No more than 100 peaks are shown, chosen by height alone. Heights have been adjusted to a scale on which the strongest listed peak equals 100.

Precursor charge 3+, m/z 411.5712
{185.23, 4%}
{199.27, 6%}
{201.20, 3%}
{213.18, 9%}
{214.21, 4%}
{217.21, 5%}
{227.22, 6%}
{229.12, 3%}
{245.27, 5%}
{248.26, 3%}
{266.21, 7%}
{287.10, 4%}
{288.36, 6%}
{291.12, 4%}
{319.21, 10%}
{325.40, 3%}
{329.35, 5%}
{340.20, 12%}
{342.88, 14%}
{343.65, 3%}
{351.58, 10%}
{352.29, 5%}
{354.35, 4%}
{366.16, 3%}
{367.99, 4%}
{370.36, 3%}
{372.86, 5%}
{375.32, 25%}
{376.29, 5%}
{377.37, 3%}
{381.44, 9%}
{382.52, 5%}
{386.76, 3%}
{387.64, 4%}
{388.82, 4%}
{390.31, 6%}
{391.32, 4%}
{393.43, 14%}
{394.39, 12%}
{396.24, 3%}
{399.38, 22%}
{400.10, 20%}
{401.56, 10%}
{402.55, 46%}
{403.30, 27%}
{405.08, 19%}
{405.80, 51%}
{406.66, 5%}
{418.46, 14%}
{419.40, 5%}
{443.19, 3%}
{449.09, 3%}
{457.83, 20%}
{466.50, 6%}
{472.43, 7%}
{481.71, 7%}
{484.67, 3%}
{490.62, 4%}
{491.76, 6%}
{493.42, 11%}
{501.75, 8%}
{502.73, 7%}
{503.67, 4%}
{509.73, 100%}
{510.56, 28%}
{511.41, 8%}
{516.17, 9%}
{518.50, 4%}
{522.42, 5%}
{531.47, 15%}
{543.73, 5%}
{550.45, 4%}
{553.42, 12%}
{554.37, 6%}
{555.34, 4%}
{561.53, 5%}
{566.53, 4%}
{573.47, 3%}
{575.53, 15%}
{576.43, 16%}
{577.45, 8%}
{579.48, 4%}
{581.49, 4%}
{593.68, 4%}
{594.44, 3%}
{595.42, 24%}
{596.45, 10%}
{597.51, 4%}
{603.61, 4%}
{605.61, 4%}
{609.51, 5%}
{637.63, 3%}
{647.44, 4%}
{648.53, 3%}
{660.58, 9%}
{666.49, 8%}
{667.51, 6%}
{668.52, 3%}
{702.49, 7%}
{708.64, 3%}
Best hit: RPAFTELVATK (confidence 99%)
Modifications: none | Precursor error: -0.6 ppm | Explained intensity: 19% | Bond coverage: 6 of 10 | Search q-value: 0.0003 | Protein: NADH:ubiquinone reductase (non-electrogenic) (SELMODRAFT_176951, D8S4Y4) | Location: 88-98 | Species: Selaginella moellendorffii | Residues whose order the peaks leave open: R1-F4, T10-K11
Annotated peaks: 248.26 y2, 319.21 y3, 418.46 y4, 531.47 y5, 660.58 y6, 381.44 y7 2+, 472.43 b4, 573.47 b5, 702.49 b6, 457.83 b8 2+, 493.42 b9 2+, 342.88 b6-H2O 2+, 405.80 parent-H2O 3+, 419.40 y4 isotope

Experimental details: Sample from Selaginella moellendorffii. Sample conditions: run type: fraction series; material: green tissue; extract: native protein extract, size exclusion chromatography; fraction: SEC fraction 04. Digestion enzyme: trypsin. The experiment used Orbitrap Fusion Lumos as its mass spectrometer. Fragment m/z values are accurate only to about 0.5.